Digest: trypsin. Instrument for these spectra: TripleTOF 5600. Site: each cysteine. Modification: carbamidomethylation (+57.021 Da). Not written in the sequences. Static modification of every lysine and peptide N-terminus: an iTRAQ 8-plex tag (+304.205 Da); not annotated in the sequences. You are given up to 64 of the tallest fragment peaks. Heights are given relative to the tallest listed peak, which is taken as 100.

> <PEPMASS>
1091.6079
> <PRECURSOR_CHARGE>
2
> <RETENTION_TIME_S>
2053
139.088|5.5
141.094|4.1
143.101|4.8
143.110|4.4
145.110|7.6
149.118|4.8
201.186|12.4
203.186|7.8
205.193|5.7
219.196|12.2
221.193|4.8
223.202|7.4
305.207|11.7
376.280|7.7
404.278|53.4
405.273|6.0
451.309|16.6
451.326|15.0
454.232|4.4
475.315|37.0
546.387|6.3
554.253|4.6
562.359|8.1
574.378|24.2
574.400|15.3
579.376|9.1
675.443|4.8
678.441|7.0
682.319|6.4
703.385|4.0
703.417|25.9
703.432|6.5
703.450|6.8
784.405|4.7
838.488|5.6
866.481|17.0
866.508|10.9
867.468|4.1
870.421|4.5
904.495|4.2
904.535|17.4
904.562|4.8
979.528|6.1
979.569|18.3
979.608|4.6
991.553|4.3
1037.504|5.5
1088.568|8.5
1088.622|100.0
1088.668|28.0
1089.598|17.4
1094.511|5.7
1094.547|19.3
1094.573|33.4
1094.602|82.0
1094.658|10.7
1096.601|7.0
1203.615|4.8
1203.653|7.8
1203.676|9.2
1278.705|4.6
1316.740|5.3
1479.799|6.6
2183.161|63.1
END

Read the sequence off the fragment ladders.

The neutral mass of the precursor (m/z 1091.6079, 2+) is 2181.201 Da.

y-ion ladder, read starting at the C-terminus, from H2O plus a proton (19.018):
y1 451.326: +432.308 = K(+304.21)
y2 579.376: +128.050 = Q
y3 678.441: +99.065 = V
y5 904.535: +226.094 = perhaps E + P (order unknown)
y6 991.553: +87.018 = S
y7 1088.622: +97.069 = P
y8 1203.653: +115.031 = D
y9 1316.740: +113.087 = L/I
y10 1479.799: +163.059 = Y
From the final y ion to the whole peptide (MH+): 702.41 = an unassigned stretch

b ions in order from the N-terminus, measured from a proton (1.007):
b1 404.278: +403.271 = V with the terminal +304.21
b2 475.315: +71.037 = A
b3 574.378: +99.063 = V
b4 703.432: +129.054 = E
b5 866.481: +163.049 = Y
b6 979.569: +113.088 = L/I
b7 1094.602: +115.033 = D
b9 1278.705: +184.103 = perhaps A + L/I, or P + S (order unknown)

Reading, N- to C-terminus: VAVEYLDPS[226.094 Da]VQK (unresolved stretches are given as masses). Read L as L or I.

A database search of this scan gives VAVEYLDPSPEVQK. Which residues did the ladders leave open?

PE accounts for the 226.094 gap (calc. 226.095).
Calculated mass 2181.214 Da; observed 2181.201 Da.

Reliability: 99%
Peak assignments: 376.280 a1 | 404.278 b1 | 451.326 y1 | 475.315 b2 | 546.387 a3 | 562.359 y2-17 | 574.378 b3 | 579.376 y2 | 678.441 y3 | 703.432 b4 | 866.481 b5 | 904.535 y5 | 979.569 b6 | 991.553 y6 | 1088.622 y7 | 1094.602 b7 | 1203.653 y8 | 1278.705 b9 | 1316.740 y9 | 1479.799 y10